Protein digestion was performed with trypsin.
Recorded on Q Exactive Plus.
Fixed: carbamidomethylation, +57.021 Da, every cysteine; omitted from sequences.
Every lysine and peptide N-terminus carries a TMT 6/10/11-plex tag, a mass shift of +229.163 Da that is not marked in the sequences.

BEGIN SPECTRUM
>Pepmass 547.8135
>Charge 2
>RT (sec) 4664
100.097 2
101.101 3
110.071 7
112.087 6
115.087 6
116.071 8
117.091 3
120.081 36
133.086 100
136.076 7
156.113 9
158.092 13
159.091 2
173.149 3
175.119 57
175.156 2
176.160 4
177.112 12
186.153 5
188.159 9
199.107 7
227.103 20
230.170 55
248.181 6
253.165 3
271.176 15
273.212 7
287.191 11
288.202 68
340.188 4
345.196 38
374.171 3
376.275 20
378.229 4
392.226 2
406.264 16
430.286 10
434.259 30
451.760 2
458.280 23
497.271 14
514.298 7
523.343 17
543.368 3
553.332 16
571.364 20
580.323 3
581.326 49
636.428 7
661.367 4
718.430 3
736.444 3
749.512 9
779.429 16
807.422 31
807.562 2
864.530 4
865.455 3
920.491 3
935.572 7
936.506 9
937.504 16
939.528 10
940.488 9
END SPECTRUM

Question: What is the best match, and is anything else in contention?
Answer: GFFPEIR
Chance of being right: 95%
Close rivals: none in contention

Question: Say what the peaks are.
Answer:
y1: 175.119
y2: 288.202
y4: 514.298
y5: 661.367
b1: 287.191
b2: 434.259
b3: 581.326
b5: 807.422
y1-NH3: 158.092
y2-NH3: 271.176
y4-NH3: 497.271
a2: 406.264
a3: 553.332
a5: 779.429
int. PE-CO: 199.107
int. PE: 227.103
int. PEI: 340.188
int. FPE: 374.171
imm(R-NH3): 112.087
imm(F): 120.081
intact tag: 230.170

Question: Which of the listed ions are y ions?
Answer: y1, y2, y4 and y5.